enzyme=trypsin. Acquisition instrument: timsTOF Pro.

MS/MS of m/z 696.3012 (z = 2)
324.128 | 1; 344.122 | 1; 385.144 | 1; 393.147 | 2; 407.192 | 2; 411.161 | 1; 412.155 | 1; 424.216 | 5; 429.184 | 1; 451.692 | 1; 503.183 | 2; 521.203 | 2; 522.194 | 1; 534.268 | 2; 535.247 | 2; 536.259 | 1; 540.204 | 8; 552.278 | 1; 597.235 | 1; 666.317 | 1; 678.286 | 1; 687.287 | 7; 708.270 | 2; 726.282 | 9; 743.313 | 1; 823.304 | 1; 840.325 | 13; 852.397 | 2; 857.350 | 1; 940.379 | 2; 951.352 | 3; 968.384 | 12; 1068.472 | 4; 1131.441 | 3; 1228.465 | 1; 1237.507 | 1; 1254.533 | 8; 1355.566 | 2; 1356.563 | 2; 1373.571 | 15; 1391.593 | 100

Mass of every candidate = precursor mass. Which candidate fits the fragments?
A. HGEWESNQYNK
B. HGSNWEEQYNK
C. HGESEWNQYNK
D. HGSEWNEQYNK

C; HGESEWNQYNK. Matching b and y ions: 10 for A, 6 for B, 13 for C and 8 for D.

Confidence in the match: confident, 99%
Peak assignments: 1391.59 [precursor], 840.33 [b7], 968.38 [b8], 726.28 [b6], 1254.53 [y10], 540.20 [b5], 424.22 [y3], 1068.47 [y8], 951.35 [b8-NH3], 1131.44 [b9], 393.15 [b4-H2O], 852.40 [y6], 534.27 [y4-H2O], 407.19 [y3-NH3], 708.27 [b6-H2O], 535.25 [y4-NH3], 552.28 [y4], 522.19 [b5-H2O], 429.18 [int. WNQ], 411.16 [b4], 823.30 [b7-NH3], 1228.47 [b10-NH3], 324.13 [b3], 666.32 [y5], 412.16 [b7-NH3^2+], 1237.51 [y10-NH3]